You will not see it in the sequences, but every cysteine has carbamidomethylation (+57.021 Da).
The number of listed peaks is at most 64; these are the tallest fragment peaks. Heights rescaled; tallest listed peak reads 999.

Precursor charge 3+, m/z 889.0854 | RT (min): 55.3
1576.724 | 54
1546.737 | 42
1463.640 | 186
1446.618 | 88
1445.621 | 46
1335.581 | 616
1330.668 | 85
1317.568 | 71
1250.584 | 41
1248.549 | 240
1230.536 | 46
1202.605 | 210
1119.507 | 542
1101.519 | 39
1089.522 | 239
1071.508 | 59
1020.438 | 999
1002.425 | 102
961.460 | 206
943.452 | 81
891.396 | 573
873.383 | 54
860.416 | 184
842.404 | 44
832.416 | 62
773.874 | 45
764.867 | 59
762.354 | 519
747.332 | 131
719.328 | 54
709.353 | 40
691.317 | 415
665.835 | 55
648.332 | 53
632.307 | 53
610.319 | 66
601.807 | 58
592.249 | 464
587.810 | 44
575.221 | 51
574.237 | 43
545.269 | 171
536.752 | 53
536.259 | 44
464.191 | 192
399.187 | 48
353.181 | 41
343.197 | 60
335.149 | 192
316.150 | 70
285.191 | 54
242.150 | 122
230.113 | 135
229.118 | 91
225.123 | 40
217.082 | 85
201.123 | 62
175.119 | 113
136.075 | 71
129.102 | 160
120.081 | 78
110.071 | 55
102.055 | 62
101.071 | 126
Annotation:
175.119: y1 +R
335.149: y2 +C
464.191: y3 +E
592.249: y4 +Q
691.317: y5 +V
762.354: y6 +A
891.396: y7 +E
1020.438: y8 +E
1119.507: y9 +V
1248.549: y10 +E
1335.581: y11 +S
1463.640: y12 +Q
1576.724: y13 +L
285.191: b2 +KK(+27.99)
545.269: b4 +ME
632.307: b5 +S
747.332: b6 +D
860.416: b7 +L
961.460: b8 +T
1089.522: b9 +Q
1202.605: b10 +L
601.807: b10++
1330.668: b11 +Q
665.835: b11++
709.353: b12++ +S
1546.737: b13 +E
773.874: b13++
574.237: y4-H2O
575.221: y4-NH3
873.383: y7-H2O
1002.425: y8-H2O
1230.536: y10-H2O
1317.568: y11-H2O
1445.621: y12-H2O
1446.618: y12-NH3
842.404: b7-H2O
943.452: b8-H2O
1071.508: b9-H2O
536.259: b9-H2O++
536.752: b9-NH3++
764.867: b13-H2O++
832.416: a7
201.123: DL-CO internal
217.082: ES internal
229.118: DL internal
230.113: TQ internal
242.150: QL internal
316.150: SDL internal
343.197: LTQ internal
101.071: Q immonium
102.055: E immonium
Putative IDs:
1) KK(+27.99)MESDLTQLQSEVEEAVQECR 90%
Molecular formula: C108H181N31O43S2; Theoretical neutral mass: 2664.2371 Da; Bonds covered: 19 of 21; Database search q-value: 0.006; Source protein: Myosin-6 (MYH6, P13533); Protein positions: 1730-1751; Organism: Homo sapiens; Precursor neutral mass: 2664.234 Da; Order not fixed by the main ion series: K1-K2, M3-E4

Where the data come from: The sample originates from Homo sapiens. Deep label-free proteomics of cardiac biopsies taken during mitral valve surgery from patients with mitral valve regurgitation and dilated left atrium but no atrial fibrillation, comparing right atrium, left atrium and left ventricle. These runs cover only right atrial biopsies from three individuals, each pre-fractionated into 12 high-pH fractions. Proteins were digested with trypsin. The instrument was Q Exactive, and the fragmentation method was HCD.